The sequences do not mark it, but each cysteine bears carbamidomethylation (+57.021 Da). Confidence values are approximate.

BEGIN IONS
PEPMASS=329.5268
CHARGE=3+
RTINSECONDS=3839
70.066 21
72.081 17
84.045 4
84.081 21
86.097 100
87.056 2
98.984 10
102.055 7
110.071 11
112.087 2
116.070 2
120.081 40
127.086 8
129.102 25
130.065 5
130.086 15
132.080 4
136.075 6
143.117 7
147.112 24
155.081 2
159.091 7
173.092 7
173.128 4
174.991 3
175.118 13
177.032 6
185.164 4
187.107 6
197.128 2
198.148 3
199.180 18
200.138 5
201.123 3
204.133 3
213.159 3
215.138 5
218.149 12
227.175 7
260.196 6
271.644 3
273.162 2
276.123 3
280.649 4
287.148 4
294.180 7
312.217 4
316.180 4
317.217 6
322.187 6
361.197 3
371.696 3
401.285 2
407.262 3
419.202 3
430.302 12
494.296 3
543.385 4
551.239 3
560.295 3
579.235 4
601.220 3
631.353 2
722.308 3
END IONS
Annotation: {"y1": 147.112, "y2": 260.196, "y3": 407.262, "y3²⁺": 204.133, "y4": 494.296, "y5": 631.353, "y5²⁺": 316.180, "b2": 227.175, "y1-H2O": 129.102, "y1-NH3": 130.086, "y6-H2O²⁺": 371.696, "a2": 199.180, "imm(E-H2O)": 84.045, "imm(K-NH3)": 84.081, "imm(L/I)": 86.097, "imm(E)": 102.055, "imm(H)": 110.071, "imm(F)": 120.081}
Peptide call: LLEHSFIK, probability 0.99
Modifications: none; Elemental formula: C47H75N11O12; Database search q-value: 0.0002

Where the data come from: This one is from Mus musculus. Experimental condition: genotype: wild type. The digest was prepared with trypsin. Measured on Q Exactive Plus (HCD).